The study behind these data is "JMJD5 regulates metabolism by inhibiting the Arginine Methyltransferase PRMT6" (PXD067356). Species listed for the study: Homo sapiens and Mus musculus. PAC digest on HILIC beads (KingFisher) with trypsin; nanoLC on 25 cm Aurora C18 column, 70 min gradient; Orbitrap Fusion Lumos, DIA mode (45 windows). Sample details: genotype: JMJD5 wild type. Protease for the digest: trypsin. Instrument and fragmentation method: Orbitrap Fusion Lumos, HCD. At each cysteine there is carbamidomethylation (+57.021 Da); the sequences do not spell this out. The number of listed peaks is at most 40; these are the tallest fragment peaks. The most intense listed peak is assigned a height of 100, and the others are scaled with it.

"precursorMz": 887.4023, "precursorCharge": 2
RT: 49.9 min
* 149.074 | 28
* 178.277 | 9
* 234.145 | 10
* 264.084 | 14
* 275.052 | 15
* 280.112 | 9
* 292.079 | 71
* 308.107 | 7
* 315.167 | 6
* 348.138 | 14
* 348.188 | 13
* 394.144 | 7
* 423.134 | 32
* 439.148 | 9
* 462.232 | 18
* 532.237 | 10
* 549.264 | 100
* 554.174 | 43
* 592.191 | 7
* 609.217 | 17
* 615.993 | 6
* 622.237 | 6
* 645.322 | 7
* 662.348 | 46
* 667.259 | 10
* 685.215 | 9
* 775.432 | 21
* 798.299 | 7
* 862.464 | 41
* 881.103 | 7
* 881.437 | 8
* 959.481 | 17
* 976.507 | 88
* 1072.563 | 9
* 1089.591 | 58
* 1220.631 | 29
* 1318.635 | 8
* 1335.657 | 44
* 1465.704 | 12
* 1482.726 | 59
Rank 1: MCFDMLNSLISNNSK
Confidence in the match: secure
Close rivals: none close
Modifications: only the fixed ones | Formula: C73H120N20O25S3 | Theoretical neutral mass: 1772.7896 Da | Precursor mass error: +0.3 ppm | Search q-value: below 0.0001 | Source protein: MLX-interacting protein (MLXIP, Q9HAP2) | Neutral mass: 1772.790 Da
Peak assignments: y5 = 549.264 | y9 = 976.507 | b2 = 292.079 | y13 = 1482.726 | y10 = 1089.591 | y6 = 662.348 | y12 = 1335.657 | b4 = 554.174 | y8 = 862.464 | int CFD = 423.134 | y11 = 1220.631 | y7 = 775.432 | y4 = 462.232 | y9-17 = 959.481 | a2 = 264.084 | y3 = 348.188 | y13-17 = 1465.704 | y5-17 = 532.237 | y2 = 234.145 | b5 = 685.215 | b3 = 439.148 | int CF-28 = 280.112 | y10-17 = 1072.563 | y12-17 = 1318.635 | int FDM = 394.144 | int CF = 308.107 | b6 = 798.299 | y6-17 = 645.322 | int LNS = 315.167